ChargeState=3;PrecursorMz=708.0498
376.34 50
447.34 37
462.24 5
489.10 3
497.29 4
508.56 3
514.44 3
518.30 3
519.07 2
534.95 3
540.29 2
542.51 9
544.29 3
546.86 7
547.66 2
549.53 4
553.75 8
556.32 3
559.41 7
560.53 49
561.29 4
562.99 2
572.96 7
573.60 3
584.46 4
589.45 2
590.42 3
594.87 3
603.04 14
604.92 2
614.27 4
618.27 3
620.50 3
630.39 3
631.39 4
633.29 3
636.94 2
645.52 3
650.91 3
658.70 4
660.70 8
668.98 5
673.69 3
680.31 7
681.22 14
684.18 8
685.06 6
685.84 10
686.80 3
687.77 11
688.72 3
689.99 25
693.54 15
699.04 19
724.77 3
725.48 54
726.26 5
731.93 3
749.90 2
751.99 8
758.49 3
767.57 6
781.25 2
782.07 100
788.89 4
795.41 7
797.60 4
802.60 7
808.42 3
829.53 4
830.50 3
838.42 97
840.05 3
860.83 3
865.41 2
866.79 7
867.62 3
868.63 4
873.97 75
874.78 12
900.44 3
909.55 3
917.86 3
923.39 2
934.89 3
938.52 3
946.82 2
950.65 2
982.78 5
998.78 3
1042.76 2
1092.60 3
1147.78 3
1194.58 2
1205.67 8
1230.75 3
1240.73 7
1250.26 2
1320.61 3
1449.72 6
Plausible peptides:
#1 (tmt)-N(deam)LTEEM(ox)AGLDEIIAK(tmt) 65%
Precursor neutral mass: 2121.128 Da
What each peak is: [(376.34, "y1+"), (447.34, "y2+"), (542.51, "y3-H2O+ or b3-NH3+"), (559.41, "b3+"), (560.53, "y3+"), (673.69, "y4+"), (725.48, "b11++"), (782.07, "b12++"), (802.60, "y5+"), (838.42, "b13++"), (873.97, "b14++"), (1092.60, "b8+"), (1205.67, "b9+"), (1320.61, "b10+"), (1449.72, "b11+")]

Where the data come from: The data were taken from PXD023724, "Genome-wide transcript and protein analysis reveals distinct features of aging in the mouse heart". In terms of species, the sample is from Mus musculus. Sample details: strain: Diversity Outbred; material: heart; mixed in run: 10 mice of ages 6, 12 and 18 months, both sexes. Proteolytic enzyme: trypsin. The spectra come from Orbitrap Fusion, and fragmentation was by CID. Fragment m/z values are accurate only to about 0.5.